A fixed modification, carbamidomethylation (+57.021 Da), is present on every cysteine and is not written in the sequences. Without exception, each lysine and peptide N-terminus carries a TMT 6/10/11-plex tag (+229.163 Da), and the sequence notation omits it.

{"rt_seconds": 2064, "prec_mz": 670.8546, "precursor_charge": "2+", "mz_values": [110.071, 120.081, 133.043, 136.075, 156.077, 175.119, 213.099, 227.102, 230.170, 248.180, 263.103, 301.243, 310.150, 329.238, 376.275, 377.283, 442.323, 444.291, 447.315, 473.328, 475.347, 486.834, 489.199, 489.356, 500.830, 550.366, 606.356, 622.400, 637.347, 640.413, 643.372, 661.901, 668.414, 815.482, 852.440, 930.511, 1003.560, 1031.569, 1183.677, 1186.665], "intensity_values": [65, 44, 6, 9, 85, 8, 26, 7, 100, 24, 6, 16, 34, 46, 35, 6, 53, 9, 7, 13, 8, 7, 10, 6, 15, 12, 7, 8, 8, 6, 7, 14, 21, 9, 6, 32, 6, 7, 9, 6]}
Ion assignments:
- 156.077: y1
- 213.099: y2
- 310.150: y3
- 329.238: b1
- 442.323: b2
- 668.414: b4
- 815.482: b5
- 930.511: b6
- 1031.569: b7
- 301.243: a1
- 1003.560: a7
- 227.102: internal PE
- 263.103: internal FD
- 489.199: internal PEFD
- 110.071: immonium H
- 120.081: immonium F
- 230.170: intact tag
Proposed sequence: VLPEFDTPGH
Posterior probability: 0.99
Modified residues: only the fixed ones | Precursor mass error: -2.1 ppm | Bond coverage: 8 of 9 | Protein: Beta-hexosaminidase subunit beta (HEXB, P07686) | Protein's organism: Homo sapiens | Precursor neutral mass: 1339.695 Da | Cleavage: one end was not made by the enzyme | Order taken from the database: P3-E4

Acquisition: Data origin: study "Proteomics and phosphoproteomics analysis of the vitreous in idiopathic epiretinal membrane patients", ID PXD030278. Sampled organism(s): Homo sapiens. The sample: material: vitreous humor. Enzymatic digestion was performed using trypsin. The instrument in this experiment was Orbitrap Exploris 480; ions were fragmented by HCD.